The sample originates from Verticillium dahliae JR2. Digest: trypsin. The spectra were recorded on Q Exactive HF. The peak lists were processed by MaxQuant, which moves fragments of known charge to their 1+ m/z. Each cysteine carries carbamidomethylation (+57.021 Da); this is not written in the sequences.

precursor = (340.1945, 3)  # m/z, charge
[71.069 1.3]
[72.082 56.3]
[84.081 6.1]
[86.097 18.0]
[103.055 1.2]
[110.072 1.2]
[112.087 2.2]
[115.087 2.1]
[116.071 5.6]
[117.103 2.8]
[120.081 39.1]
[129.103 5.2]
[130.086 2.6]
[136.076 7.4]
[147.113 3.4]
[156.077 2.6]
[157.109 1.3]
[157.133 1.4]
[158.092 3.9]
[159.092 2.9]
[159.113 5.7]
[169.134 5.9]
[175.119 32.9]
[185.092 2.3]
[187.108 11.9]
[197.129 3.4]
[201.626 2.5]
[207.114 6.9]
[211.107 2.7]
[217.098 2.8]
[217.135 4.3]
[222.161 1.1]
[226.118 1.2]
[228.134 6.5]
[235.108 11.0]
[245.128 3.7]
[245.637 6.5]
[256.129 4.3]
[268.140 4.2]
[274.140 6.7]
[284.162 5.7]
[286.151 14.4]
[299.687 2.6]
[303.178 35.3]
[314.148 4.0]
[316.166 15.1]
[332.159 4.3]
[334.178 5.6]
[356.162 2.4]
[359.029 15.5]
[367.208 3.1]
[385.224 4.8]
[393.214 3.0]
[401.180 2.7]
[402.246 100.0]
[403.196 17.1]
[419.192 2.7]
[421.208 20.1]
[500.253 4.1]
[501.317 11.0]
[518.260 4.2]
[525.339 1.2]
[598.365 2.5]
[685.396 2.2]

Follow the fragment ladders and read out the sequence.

Charge 3+ and m/z 340.1945 put the neutral mass of the precursor at 1017.562 Da.

We read the y series from the C-terminus, starting from water plus a proton (19.018):
y1 175.119: +156.101 = R
y2 303.178: +128.059 = Q
y3 402.246: +99.068 = V
y4 501.317: +99.071 = V
y5 598.365: +97.048 = P
y6 685.396: +87.031 = S
Gap between the last y ion and the whole peptide (MH+): 333.17 = a stretch of undetermined residues

b series from the N-terminal end, starting value H+ (1.007):
b2 235.108: +234.101 = a gap consistent with A + Y, or F + S, or H + P
b3 334.178: +99.070 = V
b4 421.208: +87.030 = S
b5 518.260: +97.052 = P

Together the steps give <gap 234.101>VSPVVQR, with each open stretch written as its mass.

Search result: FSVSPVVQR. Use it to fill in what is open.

FS accounts for the 234.101 gap (calc. 234.100).
Calculated mass 1017.561 Da; observed 1017.562 Da.

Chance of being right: 0.99
Peaks accounted for: imm. V 72.08, imm. R-NH3 112.09, imm. F 120.08, y1-H2O 157.11, y1-NH3 158.09, int. SV-CO 159.11, int. PV-CO 169.13, y1 175.12, int. SP 185.09, int. SV 187.11, int. PV 197.13, y3++ 201.63, a2 207.11, b2-H2O 217.10, int. VQ 228.13, b2 235.11, int. SVS-H2O 256.13, int. SVS 274.14, int. VSP 284.16, y2-NH3 286.15, y5++ 299.69, y2 303.18, b3-H2O 316.17, b3 334.18, y3-NH3 385.22, a4 393.21, y3 402.25, b4-H2O 403.20, b4 421.21, b5-H2O 500.25, y4 501.32, b5 518.26, y5 598.37, y6 685.40